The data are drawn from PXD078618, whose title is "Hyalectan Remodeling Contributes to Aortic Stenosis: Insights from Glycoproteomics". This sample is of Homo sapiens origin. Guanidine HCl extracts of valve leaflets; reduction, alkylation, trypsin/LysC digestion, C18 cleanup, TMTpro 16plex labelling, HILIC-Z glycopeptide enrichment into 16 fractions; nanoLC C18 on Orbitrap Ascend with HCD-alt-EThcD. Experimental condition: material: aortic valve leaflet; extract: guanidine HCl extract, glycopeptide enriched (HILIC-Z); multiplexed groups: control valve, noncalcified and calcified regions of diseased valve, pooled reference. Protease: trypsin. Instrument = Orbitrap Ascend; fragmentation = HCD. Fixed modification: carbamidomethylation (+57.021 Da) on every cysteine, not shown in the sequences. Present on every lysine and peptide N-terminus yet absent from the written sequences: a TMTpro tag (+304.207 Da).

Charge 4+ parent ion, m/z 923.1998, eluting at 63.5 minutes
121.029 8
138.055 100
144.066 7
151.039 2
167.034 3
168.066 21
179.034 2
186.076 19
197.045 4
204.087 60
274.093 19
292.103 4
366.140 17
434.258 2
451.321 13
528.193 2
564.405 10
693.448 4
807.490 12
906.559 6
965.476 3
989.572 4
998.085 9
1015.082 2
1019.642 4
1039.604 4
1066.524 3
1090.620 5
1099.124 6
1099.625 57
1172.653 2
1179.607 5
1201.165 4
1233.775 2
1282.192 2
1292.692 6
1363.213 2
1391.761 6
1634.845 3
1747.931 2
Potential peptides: {"EVN(HexNAc3Hex4Fuc1NeuAc1)DTLLVNELK": "90%"}
Modified residues: an N-glycan of composition HexNAc3Hex4Fuc1NeuAc1 on N3; Elemental formula: C141[13C]14H259N21[15N]4O75; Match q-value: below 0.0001; Protein match: Periostin (POSTN, Q15063)
Fragment matches: y1 +K at 451.321, y2 +L at 564.405, y3 +E at 693.448, y4 +N at 807.490, y5 +V at 906.559, y6 +L at 1019.642, y8 +TL at 1233.775, b1 +E at 434.258, HexNAc fragment oxonium at 138.055, HexNAc fragment oxonium at 144.066, HexNAc-2H2O oxonium at 168.066, HexNAc-H2O oxonium at 186.076, HexNAc oxonium at 204.087, NeuAc-H2O oxonium at 274.093, NeuAc oxonium at 292.103, HexHexNAc oxonium at 366.140, Hex2HexNAc oxonium at 528.193, Y0(2+) at 998.085, Y1(2+) at 1099.625, Y1+Fuc(2+) at 1172.653, Y2(2+) at 1201.165, Y3(2+) at 1282.192, Y4(2+) at 1363.213